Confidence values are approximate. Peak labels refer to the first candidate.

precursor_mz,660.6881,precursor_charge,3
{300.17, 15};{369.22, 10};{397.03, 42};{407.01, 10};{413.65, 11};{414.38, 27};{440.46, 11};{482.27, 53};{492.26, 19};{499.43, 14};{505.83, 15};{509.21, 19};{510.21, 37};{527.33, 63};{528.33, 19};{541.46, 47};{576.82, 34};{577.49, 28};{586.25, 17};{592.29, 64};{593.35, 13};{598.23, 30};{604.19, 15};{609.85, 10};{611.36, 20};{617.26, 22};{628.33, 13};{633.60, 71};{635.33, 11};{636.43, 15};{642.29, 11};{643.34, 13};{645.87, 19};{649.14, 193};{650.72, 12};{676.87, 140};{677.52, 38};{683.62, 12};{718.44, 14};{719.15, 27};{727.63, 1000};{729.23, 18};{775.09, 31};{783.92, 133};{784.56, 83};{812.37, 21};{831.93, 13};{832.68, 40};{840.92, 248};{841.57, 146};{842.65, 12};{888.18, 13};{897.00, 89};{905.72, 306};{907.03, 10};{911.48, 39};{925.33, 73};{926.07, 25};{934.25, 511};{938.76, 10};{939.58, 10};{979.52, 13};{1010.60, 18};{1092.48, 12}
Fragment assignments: y13++ 727.63; y17++ 934.25; y16++ 905.72; y15++ 840.92; b13++ 649.14; y12++ 676.87; y14++ 783.92; y11++ 633.60; b5 527.33; y9++ 541.46; y7 911.48; b5-NH3 510.21; y10++ 576.82; y14-H2O++ 775.09; b4 414.38; y6 812.37; b6-NH3 611.36; b5 M+1 528.33
Best hit: LGENLTSLAAVVENEHKR
Certainty: very high, 99%
Elemental formula: C84H142N26O29 | Monoisotopic mass: 1979.0436 Da | Mass error: -0.6 ppm | Intensity explained: 71% | Cleavages seen: 12 of 17 | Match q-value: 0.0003 | Taxon: Oryza sativa | Observed mass: 1979.042 Da | Residues whose order the peaks leave open: A10-V11, N14-R18

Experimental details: The sample comes from Oryza sativa. Sample details: material: undifferentiated cultured cells; extract: tryptic digest. Digestion: trypsin. Acquired on LTQ Orbitrap. Expect fragment mass errors of up to 0.5 m/z.